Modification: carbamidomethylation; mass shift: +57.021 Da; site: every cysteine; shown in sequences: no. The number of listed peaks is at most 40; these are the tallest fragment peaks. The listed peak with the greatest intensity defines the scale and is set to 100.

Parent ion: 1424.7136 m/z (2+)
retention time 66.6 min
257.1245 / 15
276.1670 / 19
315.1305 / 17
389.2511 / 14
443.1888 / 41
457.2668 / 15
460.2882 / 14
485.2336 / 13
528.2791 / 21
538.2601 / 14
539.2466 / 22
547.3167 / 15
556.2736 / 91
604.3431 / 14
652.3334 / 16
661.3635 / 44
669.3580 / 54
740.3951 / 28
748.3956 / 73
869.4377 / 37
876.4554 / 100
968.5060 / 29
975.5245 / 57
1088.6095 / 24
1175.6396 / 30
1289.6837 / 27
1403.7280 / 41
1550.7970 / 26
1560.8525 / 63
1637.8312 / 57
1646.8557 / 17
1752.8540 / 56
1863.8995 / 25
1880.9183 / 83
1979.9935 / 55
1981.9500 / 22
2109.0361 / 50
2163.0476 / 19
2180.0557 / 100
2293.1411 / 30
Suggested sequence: ADQQLIAEVQDSFNNSLVQSGGSALTR (prob. 0.99)
Molecular formula: C119H194N36O45 | Theoretical neutral mass: 2847.3999 Da | Bonds covered: 23 of 26 | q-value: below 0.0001 | Order taken from the database: A1-Q3, T26-R27
Fragment ions: 876.4554: y(9), 2180.0557: y(21), 556.2736: b(5), 1880.9183: y(18), 748.3956: y(8), 1637.8312: y(16), 975.5245: y(10), 1752.8540: y(17), 1979.9935: y(19), 669.3580: b(6), 2109.0361: y(20), 661.3635: y(7), 443.1888: b(4), 1403.7280: y(14), 869.4377: b(8), 1175.6396: y(12), 2293.1411: y(22), 968.5060: b(9), 740.3951: b(7), 1289.6837: y(13), 1550.7970: y(15), 1863.8995: y(18)-NH3, 1088.6095: y(11), 539.2466: b(5)-NH3, 528.2791: a(5), 276.1670: y(2), 2163.0476: y(21)-NH3, 315.1305: b(3), 652.3334: b(6)-NH3, 257.1245: int. QQ, 547.3167: y(5), 538.2601: b(5)-H2O, 389.2511: y(3), 604.3431: y(6), 460.2882: y(4), 485.2336: int. DQQL

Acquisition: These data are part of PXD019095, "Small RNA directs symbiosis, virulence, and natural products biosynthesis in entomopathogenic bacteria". The sample was sourced from Photorhabdus laumondii. The peptides result from digestion with trypsin. Spectrometer: Q Exactive.